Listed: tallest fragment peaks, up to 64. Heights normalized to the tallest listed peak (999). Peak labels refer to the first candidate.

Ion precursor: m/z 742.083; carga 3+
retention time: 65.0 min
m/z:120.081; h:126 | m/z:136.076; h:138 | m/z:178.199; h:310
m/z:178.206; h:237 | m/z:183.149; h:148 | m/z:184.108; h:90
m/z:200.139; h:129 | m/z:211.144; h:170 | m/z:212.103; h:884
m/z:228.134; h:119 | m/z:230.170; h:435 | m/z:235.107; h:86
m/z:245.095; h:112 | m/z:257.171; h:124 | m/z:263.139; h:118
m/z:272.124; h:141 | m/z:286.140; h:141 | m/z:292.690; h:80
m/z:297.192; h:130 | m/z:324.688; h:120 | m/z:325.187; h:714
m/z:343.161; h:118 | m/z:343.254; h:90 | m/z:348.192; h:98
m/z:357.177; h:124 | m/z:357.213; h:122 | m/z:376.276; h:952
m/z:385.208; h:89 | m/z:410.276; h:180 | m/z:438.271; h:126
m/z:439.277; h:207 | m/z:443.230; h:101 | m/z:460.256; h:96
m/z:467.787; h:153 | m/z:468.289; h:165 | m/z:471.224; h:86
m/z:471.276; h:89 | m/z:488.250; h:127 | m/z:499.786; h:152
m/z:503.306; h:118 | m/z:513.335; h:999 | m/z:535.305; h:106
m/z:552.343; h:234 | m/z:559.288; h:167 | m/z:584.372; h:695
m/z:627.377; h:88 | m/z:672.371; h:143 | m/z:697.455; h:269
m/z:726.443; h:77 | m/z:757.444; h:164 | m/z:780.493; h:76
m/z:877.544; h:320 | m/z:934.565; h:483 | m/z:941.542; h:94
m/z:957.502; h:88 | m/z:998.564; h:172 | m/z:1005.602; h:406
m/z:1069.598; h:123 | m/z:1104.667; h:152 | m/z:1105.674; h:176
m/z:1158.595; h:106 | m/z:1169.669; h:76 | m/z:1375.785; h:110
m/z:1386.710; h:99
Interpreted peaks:
376.276,y1 +K[TMT6plex]
513.335,y2 +H
257.171,y2^2
584.372,y3 +A
292.690,y3^2
697.455,y4 +L
941.542,y6 +PM[Oxidation]
471.276,y6^2
998.564,y7 +G
499.786,y7^2
1069.598,y8 +A
535.305,y8^2
211.144,b2 +IP
325.187,b3 +N
438.271,b4 +I
672.371,b6 +YA
957.502,b9 +IGD
780.493,y5-64
877.544,y6-64
439.277,y6-64^2
934.565,y7-64
467.787,y7-64^2
1005.602,y8-64
503.306,y8-64^2
1104.667,y9-64
1375.785,y12-64
183.149,a2
297.192,a3
410.276,a4
184.108,int(PN-28)
200.139,int(NI-28)
212.103,int(PN)
228.134,int(NI)
235.107,int(YA)
245.095,int(PM[Oxidation])
272.124,int(GDV)
286.140,int(IGD)
348.192,int(IYA)
357.177,int(AIGD)
385.208,int(IGDV)
488.250,int(PNIY)
559.288,int(PNIYA)
136.076,imm(Y)
230.170,cleaved tag
468.289,y7-64^2 13C
1105.674,y9-64 13C
Shortlist:
  IPNIYAIGDVVAGPM[Oxidation]LAHK[TMT6plex] 95%
Mods: oxidation on M15 and a TMT 6/10/11-plex tag on K19
Matched intensity: 82%
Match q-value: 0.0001
Protein: Dihydrolipoyl dehydrogenase, mitochondrial (Dld, O08749)
Protein positions: 347-365
Observed mass: 2223.227 Da

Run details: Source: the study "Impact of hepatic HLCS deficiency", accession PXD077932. Species sampled: Mus musculus. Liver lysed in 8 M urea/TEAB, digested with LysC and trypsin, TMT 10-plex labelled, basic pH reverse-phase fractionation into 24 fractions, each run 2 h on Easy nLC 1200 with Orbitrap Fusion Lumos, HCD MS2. The sample: run type: fraction series; material: liver; genotype: Hlcs floxed; time: 24 h fasted; tmt mix: eGFP-injected control and iCre-injected Hlcs liver knockout; fraction: 8. enzyme=trypsin. How were the spectra acquired? On Orbitrap Fusion Lumos, using HCD.